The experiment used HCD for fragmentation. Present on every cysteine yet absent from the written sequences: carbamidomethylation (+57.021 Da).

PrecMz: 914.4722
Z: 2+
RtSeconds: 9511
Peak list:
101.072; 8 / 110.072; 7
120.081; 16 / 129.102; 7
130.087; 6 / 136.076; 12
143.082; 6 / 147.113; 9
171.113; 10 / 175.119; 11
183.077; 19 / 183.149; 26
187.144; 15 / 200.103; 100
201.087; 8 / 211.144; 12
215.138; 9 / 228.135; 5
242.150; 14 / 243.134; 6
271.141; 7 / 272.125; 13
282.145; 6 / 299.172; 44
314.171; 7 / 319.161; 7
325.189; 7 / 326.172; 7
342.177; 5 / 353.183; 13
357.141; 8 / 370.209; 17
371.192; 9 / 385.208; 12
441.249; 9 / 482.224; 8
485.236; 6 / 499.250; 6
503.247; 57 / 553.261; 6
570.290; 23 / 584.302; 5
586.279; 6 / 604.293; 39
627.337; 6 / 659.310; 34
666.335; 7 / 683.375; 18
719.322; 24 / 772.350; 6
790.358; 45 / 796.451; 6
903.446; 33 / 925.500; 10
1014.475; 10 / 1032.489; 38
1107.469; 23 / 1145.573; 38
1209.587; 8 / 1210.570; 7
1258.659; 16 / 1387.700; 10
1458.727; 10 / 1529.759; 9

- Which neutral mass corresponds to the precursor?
  The neutral mass is 1826.930 Da, from (m/z − 1.00728) × 2.

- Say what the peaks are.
  y1 +K at 147.113 | y3 +GD at 319.161 | y5 +PS at 503.247 | y6 +T at 604.293 | y7 +D at 719.322 | y8 +A at 790.358 | y9 +I at 903.446 | y10 +E at 1032.489 | y11 +L at 1145.573 | y12 +I at 1258.659 | y13 +E at 1387.700 | y14 +A at 1458.727 | y15 +A at 1529.759 | b2 +AQ at 200.103 | b3 +V at 299.172 | b4 +A at 370.209 | b5 +A at 441.249 | b6 +E at 570.290 | b7 +I at 683.375 | b8 +L at 796.451 | b9 +E at 925.500 | y1-H2O at 129.102 | y1-NH3 at 130.087 | y5-H2O at 485.236 | y6-H2O at 586.279 | y8-H2O at 772.350 | y10-H2O at 1014.475 | b2-NH3 at 183.077 | b3-NH3 at 282.145 | b4-NH3 at 353.183 | b6-NH3 at 553.261 | internal AA at 143.082 | internal VA at 171.113 | internal AE at 201.087 | internal EI-CO at 215.138 | internal QV at 228.135 | internal VAA at 242.150 | internal EI at 243.134 | internal AAE at 272.125 | internal AEI at 314.171 | internal PSGD at 357.141 | internal VAAE at 371.192 | internal AAEI at 385.208 | imm Q at 101.072

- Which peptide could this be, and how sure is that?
  AQVAAEILEIADTPSGDK
P(correct): 99%

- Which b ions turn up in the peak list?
  b2, b3, b4, b5, b6, b7, b8 and b9.

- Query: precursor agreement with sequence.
  m/z calculated: 914.4704. Resulting error: +2.0 ppm.

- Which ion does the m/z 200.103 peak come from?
  Ion b2 is the peak at m/z 200.103: the first 2 residues (AQ), charge 1+.

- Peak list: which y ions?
  y1, y3, y5, y6, y7, y8, y9, y10, y11, y12, y13, y14 and y15.